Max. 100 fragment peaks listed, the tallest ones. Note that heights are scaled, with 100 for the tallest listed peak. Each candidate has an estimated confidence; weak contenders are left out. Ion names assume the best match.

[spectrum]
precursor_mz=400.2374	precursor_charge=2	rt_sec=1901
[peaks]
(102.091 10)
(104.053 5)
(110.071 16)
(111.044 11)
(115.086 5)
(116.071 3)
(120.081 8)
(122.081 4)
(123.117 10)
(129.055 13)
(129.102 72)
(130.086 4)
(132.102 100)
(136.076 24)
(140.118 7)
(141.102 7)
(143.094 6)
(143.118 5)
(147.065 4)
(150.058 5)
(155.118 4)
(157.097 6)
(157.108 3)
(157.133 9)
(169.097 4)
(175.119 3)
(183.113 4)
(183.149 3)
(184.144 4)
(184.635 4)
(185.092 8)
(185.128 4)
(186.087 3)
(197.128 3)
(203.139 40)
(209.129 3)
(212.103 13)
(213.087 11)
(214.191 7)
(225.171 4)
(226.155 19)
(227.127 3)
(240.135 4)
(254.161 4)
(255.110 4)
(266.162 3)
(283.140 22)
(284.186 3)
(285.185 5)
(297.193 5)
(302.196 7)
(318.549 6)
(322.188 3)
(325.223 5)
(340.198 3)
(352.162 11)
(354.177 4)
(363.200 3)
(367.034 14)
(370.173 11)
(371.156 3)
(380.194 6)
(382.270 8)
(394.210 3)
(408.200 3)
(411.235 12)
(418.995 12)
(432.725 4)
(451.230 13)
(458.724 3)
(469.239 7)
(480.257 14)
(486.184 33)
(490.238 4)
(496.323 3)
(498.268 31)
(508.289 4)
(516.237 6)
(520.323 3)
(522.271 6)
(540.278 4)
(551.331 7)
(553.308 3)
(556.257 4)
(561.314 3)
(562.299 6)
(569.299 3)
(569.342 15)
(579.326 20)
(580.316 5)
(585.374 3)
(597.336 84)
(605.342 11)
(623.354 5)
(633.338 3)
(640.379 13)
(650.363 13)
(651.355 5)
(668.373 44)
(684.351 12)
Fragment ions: y1 at 132.102 | y2-H2O at 185.128 | y2 at 203.139 | b2-NH3 at 209.129 | b2 at 226.155 | int. PNA at 283.140 | b3-H2O at 322.188 | b3 at 340.198 | int. PNAS at 370.173 | b4-NH3 at 394.210 | b4 at 411.235 | int. PNASV at 469.239 | b5-H2O at 480.257 | b5 at 498.268 | int. PNASVA at 540.278 | a6 at 569.342 | b6-H2O at 579.326 | b6 at 597.336 | a7 at 640.379 | b7-H2O at 650.363 | b7 at 668.373
Best candidate: KPNASVAL (99%)
Modifications: none
Elemental formula: C35H62N10O11
Calculated mass: 798.4600 Da
Matched intensity: 44%
Cleavages seen: 6 of 7
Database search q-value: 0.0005
Precursor neutral mass: 798.460 Da
Residues whose order the peaks leave open: K1-P2

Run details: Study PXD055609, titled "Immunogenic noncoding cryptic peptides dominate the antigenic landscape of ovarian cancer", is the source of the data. Sample organism: Homo sapiens. Sample details: clinical group: metastatic ovarian cancer; extract: HLA class I immunopeptidome. The analysis was done without digesting the sample with a protease. Instrument: Orbitrap Eclipse, HCD.